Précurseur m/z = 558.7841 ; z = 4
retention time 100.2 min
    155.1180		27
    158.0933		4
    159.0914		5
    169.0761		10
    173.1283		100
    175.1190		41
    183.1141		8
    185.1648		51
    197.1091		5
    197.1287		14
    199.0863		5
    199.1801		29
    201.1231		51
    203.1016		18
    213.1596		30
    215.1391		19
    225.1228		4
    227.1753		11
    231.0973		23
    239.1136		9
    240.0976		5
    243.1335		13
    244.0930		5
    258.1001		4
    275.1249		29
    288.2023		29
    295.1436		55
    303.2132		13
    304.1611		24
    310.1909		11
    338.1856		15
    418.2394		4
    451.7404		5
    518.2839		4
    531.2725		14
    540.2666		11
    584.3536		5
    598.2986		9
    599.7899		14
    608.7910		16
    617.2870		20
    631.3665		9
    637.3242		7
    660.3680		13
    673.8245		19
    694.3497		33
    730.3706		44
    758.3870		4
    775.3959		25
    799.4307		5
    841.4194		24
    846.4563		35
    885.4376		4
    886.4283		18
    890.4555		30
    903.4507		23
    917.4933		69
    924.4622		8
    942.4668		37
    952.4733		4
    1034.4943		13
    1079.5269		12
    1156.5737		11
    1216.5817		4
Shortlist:
1) VTELEQEKQLMQDELDRK - good
PTMs: none
Molecular formula: C93H158N26O35S
Monoisotopic mass: 2231.1104 Da
Protein's organism: Mus musculus
Residues whose order the peaks leave open: V1-T2, E3-L10, E14-L15, R17-K18
Matched peaks: 173.13 (a2) | 201.12 (b2) | 775.40 (y6) | 903.45 (y7) | 886.43 (y7-NH3) | 303.21 (y2) | 660.37 (y5) | 1034.49 (y8) | 183.11 (b2-H2O) | 418.24 (y3) | 885.44 (y7-H2O)

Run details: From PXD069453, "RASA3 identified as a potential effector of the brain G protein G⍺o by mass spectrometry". Taxonomy: Mus musculus. Experimental condition: material: whole brain lysate immunoprecipitate; treatment: control IgG IP; extract: gel plug in-gel tryptic digest. Digested with trypsin. Spectra were acquired on Q Exactive Plus.